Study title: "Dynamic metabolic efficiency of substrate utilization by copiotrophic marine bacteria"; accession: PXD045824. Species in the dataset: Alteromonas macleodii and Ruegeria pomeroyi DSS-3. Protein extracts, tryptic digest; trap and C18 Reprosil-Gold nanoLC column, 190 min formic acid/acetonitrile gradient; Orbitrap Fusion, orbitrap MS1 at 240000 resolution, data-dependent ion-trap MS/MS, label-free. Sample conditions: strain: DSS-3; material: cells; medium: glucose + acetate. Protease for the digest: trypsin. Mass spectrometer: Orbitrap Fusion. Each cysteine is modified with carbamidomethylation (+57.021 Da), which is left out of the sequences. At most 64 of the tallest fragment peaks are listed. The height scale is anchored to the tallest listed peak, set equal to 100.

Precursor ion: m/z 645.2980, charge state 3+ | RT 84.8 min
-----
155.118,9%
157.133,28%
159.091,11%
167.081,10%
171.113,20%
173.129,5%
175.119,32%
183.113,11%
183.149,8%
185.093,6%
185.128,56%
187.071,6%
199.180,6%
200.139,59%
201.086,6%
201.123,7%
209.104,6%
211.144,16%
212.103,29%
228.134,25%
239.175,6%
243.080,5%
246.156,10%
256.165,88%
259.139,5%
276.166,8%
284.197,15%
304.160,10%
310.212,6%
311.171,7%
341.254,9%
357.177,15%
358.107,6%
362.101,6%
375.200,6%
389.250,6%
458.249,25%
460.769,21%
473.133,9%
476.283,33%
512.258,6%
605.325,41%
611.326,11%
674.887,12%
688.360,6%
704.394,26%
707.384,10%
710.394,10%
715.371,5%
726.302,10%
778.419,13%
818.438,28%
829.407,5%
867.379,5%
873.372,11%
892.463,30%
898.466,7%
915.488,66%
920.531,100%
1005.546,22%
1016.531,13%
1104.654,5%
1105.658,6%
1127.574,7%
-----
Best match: NIEMDDAETPNVESITR
Est. probability: 0.99
Close rivals: none in contention
Formula: C78H128N22O33S
Theoretical neutral mass: 1932.8735 Da
Precursor error: -0.7 ppm
Matched intensity: 37%
Backbone bonds with an ion: 11 of 16
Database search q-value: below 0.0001
Protein match: Formate dehydrogenase, alpha subunit, putative (SPO1796, Q5LSH2)
Precursor neutral mass: 1932.872 Da
Marked peaks:
- 175.119: y1
- 200.139: a2
- 228.134: b2
- 259.139: y2-NH3
- 276.166: y2
- 311.171: internal-PNV
- 357.177: b3
- 362.101: internal-MDD
- 389.250: y3
- 458.249: y8++
- 476.283: y4
- 605.325: y5
- 704.394: y6
- 818.438: y7
- 898.466: y8-NH3
- 915.488: y8
- 1016.531: y9
- 1127.574: y10-H2O
Apparently also in the isolation window: VAILNANYIAAR, charge 2, m/z 644.87; its peaks: b2 171.113, y2 246.156, b3 284.197, y6 707.384, y7 778.419, y8 892.463, y9 1005.546